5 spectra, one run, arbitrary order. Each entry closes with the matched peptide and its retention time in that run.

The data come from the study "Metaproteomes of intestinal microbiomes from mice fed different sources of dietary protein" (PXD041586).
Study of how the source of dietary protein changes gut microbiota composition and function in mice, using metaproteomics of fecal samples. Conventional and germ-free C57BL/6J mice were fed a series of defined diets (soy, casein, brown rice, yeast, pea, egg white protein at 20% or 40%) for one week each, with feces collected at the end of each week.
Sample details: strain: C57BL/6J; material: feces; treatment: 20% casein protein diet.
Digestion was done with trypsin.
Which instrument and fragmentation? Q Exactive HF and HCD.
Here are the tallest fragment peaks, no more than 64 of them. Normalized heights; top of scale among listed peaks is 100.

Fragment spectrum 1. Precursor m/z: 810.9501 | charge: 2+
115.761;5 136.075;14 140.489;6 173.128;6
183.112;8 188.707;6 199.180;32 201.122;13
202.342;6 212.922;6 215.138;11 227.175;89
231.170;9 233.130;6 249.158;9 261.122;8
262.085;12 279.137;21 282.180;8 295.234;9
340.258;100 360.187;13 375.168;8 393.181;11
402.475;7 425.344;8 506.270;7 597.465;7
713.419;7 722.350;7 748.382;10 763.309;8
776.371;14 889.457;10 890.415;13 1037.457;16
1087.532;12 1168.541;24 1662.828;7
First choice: ILLLPYVSSELNM[Oxidation]I - 99%
Fragment assignments: 279.137 is y2, 393.181 is y3, 506.270 is y4, 722.350 is y6, 1168.541 is y10, 227.175 is b2, 340.258 is b3, 215.138 is y2-CH4SO, 375.168 is y3-H2O, 890.415 is y8-H2O, 199.180 is a2, 233.130 is int(PY-CO), 261.122 is int(PY), 262.085 is int(NM[Oxidation]), 136.075 is Imm-Y
Recorded at 123.2 min

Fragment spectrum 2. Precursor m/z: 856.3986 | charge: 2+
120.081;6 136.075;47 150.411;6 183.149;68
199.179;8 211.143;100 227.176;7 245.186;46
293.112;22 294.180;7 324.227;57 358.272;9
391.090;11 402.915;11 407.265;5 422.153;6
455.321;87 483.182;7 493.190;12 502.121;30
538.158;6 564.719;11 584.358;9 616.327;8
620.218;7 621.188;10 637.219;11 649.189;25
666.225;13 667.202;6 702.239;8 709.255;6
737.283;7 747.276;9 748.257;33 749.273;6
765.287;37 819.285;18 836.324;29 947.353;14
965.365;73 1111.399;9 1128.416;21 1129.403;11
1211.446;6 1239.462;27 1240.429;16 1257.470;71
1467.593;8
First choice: QC[Carbamidomethyl]DDFVAEYEPLLL - 99%
Fragment assignments: 245.186 is y2, 358.272 is y3, 455.321 is y4, 584.358 is y5, 666.225 is b5, 765.287 is b6, 836.324 is b7, 965.365 is b8, 1128.416 is b9, 1257.470 is b10, 1467.593 is b12, 227.176 is y2-H2O, 502.121 is b4-NH3, 649.189 is b5-NH3, 747.276 is b6-H2O, 748.257 is b6-NH3, 819.285 is b7-NH3, 947.353 is b8-H2O, 1111.399 is b9-NH3, 1239.462 is b10-H2O, 1240.429 is b10-NH3, 183.149 is int(PL-CO), 211.143 is int(PL), 293.112 is int(EY), 324.227 is int(PLL), 391.090 is int(C[Carbamidomethyl]DD), 422.153 is int(EYE), 493.190 is int(AEYE), 538.158 is int(C[Carbamidomethyl]DDF), 120.081 is Imm-F, 136.075 is Imm-Y
Recorded at 121.6 min

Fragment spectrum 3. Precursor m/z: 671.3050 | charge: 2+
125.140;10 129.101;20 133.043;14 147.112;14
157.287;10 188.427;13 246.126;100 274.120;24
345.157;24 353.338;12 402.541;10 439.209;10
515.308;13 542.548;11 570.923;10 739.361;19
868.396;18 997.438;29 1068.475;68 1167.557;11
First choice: C[Carbamidomethyl]LAEETQAYEK - 99%
Fragment assignments: 147.112 is y1, 439.209 is y3, 739.361 is y6, 868.396 is y7, 997.438 is y8, 1068.475 is y9, 274.120 is b2, 345.157 is b3, 129.101 is y1-H2O, 133.043 is a1, 246.126 is a2
Recorded at 43.9 min

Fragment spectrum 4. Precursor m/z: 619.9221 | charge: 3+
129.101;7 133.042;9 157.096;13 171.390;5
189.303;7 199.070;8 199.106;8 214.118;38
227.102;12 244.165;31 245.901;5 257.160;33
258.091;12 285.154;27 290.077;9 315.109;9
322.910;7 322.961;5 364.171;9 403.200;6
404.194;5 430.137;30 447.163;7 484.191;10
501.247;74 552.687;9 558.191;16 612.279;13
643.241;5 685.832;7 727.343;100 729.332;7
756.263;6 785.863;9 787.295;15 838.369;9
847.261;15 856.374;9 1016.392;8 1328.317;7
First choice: VGGAPGC[Carbamidomethyl]DQC[Carbamidomethyl]EPEPC[Carbamidomethyl]PK - 99%
Fragment assignments: 244.165 is y2, 404.194 is y3, 501.247 is y4, 727.343 is y6, 364.171 is y6^2, 856.374 is y7, 787.295 is y13^2, 157.096 is b2, 214.118 is b3, 285.154 is b4, 612.279 is y5-H2O, 838.369 is y7-H2O, 129.101 is a2, 257.160 is a4, 199.106 is int(EP-CO), 227.102 is int(EP), 258.091 is int(PC[Carbamidomethyl]), 290.077 is int(C[Carbamidomethyl]E), 315.109 is int(PGC[Carbamidomethyl]), 430.137 is int(PGC[Carbamidomethyl]D), 558.191 is int(PGC[Carbamidomethyl]DQ), 133.042 is Imm-C(cam)
Recorded at 40.5 min

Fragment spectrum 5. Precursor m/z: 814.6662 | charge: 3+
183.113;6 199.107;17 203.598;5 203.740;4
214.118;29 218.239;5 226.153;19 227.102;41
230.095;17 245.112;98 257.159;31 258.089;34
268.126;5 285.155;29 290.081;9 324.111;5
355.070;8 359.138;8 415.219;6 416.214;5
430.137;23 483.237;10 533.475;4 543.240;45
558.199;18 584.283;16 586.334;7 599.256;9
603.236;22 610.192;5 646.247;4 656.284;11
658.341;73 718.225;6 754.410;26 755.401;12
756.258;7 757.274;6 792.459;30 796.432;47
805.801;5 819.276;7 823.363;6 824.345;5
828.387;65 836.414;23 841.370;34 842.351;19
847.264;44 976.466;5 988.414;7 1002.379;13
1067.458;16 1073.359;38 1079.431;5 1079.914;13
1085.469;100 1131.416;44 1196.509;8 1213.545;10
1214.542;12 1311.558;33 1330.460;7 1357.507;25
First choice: VGGAPGC[Carbamidomethyl]DQC[Carbamidomethyl]EPEPC[Carbamidomethyl]PKPC[Carbamidomethyl]TPE - 99%
Fragment assignments: 245.112 is y2, 603.236 is y5, 828.387 is y7, 988.414 is y8, 1085.469 is y9, 543.240 is y9^2, 1311.558 is y11, 656.284 is y11^2, 1079.431 is y18^2, 214.118 is b3, 285.155 is b4, 599.256 is b7, 842.351 is b9, 1002.379 is b10, 1131.416 is b11, 1357.507 is b13, 227.102 is y2-H2O, 1067.458 is y9-H2O, 1196.509 is y10-H2O, 824.345 is b9-H2O, 257.159 is a4, 199.107 is int(TP), 226.153 is int(PK), 230.095 is int(PC[Carbamidomethyl]-CO), 258.089 is int(PC[Carbamidomethyl]), 290.081 is int(C[Carbamidomethyl]E), 359.138 is int(PC[Carbamidomethyl]T), 430.137 is int(PGC[Carbamidomethyl]D), 483.237 is int(PC[Carbamidomethyl]PK), 558.199 is int(PGC[Carbamidomethyl]DQ), 584.283 is int(PKPC[Carbamidomethyl]T), 718.225 is int(PGC[Carbamidomethyl]DQC[Carbamidomethyl])
Recorded at 50.1 min